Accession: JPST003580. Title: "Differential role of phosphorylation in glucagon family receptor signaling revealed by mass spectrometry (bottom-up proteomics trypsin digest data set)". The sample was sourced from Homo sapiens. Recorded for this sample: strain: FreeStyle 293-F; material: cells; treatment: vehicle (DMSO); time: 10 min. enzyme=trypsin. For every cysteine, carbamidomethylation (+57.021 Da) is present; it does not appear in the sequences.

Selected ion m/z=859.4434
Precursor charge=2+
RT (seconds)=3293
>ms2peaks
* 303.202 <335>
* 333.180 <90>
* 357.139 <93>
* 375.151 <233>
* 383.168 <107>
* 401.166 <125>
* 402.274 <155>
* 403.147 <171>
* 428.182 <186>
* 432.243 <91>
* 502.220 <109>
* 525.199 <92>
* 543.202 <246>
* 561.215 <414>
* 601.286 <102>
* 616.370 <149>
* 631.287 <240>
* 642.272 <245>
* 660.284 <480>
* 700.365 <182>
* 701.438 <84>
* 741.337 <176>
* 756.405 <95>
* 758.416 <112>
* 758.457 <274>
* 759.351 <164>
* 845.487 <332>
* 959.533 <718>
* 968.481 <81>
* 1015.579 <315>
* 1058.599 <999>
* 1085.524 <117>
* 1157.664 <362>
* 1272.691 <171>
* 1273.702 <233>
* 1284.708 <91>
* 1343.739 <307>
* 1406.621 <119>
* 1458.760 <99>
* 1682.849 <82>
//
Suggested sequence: SATDADVVNSGWLVVGK
Confidence: 99%
Other possibilities: n/a
Molecular formula: C75H120N20O26
Intensity explained: 75%
Backbone bonds with an ion: 11 of 16
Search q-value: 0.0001
Protein's organism: Homo sapiens
Observed mass: 1716.872 Da
Peak labels: 1058.599 (y10), 959.533 (y9), 660.284 (b7), 561.215 (b6), 1157.664 (y11), 303.202 (y3), 845.487 (y8), 1343.739 (y13), 758.457 (y7), 543.202 (b6-H2O), 642.272 (b7-H2O), 375.151 (b4), 1273.702 (y12 iso1), 428.182 (b5-H2O), 741.337 (b8-H2O), 403.147 (internal-TDAD), 1272.691 (y12), 759.351 (b8), 402.274 (y4), 401.166 (internal-DADV), 1458.760 (y14), 357.139 (b4-H2O), 701.438 (y6)